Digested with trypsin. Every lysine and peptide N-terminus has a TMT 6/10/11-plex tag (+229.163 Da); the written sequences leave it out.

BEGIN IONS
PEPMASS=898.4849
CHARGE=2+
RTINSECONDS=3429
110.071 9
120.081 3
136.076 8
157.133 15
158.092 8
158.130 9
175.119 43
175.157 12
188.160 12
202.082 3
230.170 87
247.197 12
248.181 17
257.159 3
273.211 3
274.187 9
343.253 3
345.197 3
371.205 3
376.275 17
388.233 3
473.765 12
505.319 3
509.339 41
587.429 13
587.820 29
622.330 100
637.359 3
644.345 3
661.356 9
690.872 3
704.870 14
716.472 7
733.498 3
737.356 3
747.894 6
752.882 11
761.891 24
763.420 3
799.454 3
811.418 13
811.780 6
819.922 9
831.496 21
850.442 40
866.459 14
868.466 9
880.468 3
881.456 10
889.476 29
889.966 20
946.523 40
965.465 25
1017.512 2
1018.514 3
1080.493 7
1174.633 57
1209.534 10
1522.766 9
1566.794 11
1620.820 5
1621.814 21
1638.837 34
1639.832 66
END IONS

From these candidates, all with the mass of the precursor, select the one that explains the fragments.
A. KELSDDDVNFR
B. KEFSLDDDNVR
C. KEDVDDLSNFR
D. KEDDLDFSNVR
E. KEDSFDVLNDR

D

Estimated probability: 99%
Assignments: 120.081 Imm-F, 158.092 y(1)-NH3, 175.119 y(1), 202.082 internal SN, 230.170 tag ion, 257.159 y(2)-NH3, 274.187 y(2), 371.205 y(3)-NH3, 388.233 y(3), 587.429 b(1), 587.820 b(6) 2+, 622.330 y(5), 661.356 b(7) 2+, 704.870 b(8) 2+, 716.472 b(2), 737.356 y(6), 752.882 b(9)-H2O 2+, 761.891 b(9) 2+, 831.496 b(3), 850.442 y(7), 889.476 parent-H2O 2+, 889.966 parent-NH3 2+, 946.523 b(4), 965.465 y(8), 1080.493 y(9), 1174.633 b(6), 1209.534 y(10), 1522.766 b(9)